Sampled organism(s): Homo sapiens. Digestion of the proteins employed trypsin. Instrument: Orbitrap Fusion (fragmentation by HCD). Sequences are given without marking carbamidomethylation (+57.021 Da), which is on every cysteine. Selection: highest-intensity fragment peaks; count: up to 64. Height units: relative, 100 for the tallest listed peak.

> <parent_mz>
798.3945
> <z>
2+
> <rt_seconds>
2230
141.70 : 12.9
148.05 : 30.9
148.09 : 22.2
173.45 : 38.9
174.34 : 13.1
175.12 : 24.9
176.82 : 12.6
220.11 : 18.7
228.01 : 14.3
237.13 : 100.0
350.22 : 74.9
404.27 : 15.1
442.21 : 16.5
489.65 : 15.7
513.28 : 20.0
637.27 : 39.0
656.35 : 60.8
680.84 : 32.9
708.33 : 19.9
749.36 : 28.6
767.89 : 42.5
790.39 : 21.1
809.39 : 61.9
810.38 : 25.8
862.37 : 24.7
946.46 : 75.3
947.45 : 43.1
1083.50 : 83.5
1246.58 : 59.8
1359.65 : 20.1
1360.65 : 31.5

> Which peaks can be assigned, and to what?
175.12,y1
708.33,y6
809.39,y7
946.46,y8
1083.50,y9
1246.58,y10
1359.65,y11
237.13,b2
350.22,b3
513.28,b4
1360.65,y11 M+1

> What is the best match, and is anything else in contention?
- VHIYHHTGNNTFR, probability 99%

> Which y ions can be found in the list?
y1, y6, y7, y8, y9, y10 and y11.